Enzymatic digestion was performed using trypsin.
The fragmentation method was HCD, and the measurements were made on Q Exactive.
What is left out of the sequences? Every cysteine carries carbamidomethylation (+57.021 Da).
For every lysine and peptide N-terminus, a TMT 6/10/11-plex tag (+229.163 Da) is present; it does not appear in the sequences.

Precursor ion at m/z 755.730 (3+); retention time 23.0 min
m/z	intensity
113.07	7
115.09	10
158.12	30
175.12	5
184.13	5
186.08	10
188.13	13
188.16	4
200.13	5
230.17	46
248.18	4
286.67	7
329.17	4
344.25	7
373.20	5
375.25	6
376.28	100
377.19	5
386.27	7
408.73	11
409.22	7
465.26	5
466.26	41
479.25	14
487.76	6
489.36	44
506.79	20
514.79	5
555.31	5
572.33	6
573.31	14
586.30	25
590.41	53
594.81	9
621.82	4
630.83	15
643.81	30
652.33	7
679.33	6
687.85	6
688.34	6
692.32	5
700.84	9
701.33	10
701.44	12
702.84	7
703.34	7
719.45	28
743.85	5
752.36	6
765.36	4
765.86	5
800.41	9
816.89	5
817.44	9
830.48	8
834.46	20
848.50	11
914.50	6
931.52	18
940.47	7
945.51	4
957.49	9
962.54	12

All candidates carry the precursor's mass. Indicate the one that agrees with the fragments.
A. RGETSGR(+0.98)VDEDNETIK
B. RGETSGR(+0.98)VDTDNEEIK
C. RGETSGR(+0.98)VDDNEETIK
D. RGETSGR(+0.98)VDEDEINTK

Which one? C, RGETSGR(+0.98)VDDNEETIK.

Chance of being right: 90%
Peak assignments:
whole tag 230.17
b3++ 286.67
y1 376.28
b1 386.27
b6++ 409.22
b7-NH3++ 479.25
b7++ 487.76
y2 489.36
b3-NH3 555.31
b3 572.33
b9-NH3++ 586.30
y3 590.41
b9++ 594.81
b10-NH3++ 643.81
b10++ 652.33
b11-NH3++ 700.84
b11-NH3++ 13C 701.33
y4-H2O 701.44
y4 719.45
b12-NH3++ 765.36
b12-NH3++ 13C 765.86
b6-NH3 800.41
b6 817.44
y5-H2O 830.48
y5 848.50
y15++ 940.47
y6-NH3 945.51
b7-NH3 957.49
y6 962.54